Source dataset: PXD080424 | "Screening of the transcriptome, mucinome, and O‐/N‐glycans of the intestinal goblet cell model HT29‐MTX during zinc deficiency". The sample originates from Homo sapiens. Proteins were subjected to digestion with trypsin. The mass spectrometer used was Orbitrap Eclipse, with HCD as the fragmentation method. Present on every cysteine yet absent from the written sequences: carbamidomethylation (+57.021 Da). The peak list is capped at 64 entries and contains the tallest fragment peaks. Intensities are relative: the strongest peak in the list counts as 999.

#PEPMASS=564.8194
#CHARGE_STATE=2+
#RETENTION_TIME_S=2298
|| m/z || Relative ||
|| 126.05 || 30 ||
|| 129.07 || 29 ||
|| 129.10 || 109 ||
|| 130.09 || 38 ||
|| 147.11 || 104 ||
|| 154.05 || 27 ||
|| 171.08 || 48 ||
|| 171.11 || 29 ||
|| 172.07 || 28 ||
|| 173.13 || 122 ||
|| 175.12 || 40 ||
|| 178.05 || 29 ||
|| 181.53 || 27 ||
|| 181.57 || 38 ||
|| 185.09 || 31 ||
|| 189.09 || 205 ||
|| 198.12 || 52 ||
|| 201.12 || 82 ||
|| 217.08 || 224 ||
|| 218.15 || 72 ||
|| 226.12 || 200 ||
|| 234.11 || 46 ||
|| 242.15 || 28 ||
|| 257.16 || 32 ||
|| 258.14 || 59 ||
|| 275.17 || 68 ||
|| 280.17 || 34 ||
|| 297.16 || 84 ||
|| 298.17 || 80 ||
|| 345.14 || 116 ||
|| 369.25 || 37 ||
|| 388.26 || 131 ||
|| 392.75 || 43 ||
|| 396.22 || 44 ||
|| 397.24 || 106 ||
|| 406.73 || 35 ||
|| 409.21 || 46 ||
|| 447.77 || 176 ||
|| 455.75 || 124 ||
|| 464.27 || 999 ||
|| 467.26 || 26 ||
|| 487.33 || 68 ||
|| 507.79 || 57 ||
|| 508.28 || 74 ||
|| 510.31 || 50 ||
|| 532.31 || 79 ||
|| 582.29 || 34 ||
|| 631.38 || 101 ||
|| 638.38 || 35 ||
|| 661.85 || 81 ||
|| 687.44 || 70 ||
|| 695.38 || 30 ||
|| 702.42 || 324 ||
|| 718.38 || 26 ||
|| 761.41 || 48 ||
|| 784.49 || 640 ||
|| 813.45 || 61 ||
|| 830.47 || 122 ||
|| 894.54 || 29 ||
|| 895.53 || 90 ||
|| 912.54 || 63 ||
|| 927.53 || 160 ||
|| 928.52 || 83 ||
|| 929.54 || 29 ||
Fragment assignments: {"147.11": "y1", "218.15": "y2", "532.31": "y5", "631.38": "y6", "702.42": "y7", "830.47": "y8", "927.53": "y9", "464.27": "y9 2+", "507.79": "y10 2+", "201.12": "b2", "298.17": "b3", "129.10": "y1-H2O", "130.09": "y1-NH3", "258.14": "y5-NH3 2+", "813.45": "y8-NH3", "406.73": "y8-H2O 2+", "455.75": "y9-NH3 2+", "280.17": "b3-H2O", "409.21": "b4-NH3", "173.13": "a2", "185.09": "int SP", "198.12": "int PQ-CO", "226.12": "int PQ", "297.16": "int PQA", "396.22": "int PQAV"}
First choice: LSPQAVNSIAK via the M+1 peak (high, 90%)
Elemental formula: C49H86N14O16; Species: Homo sapiens; Neutral mass: 1127.624 Da (M+1 peak); Residues whose order the peaks leave open: N7-I9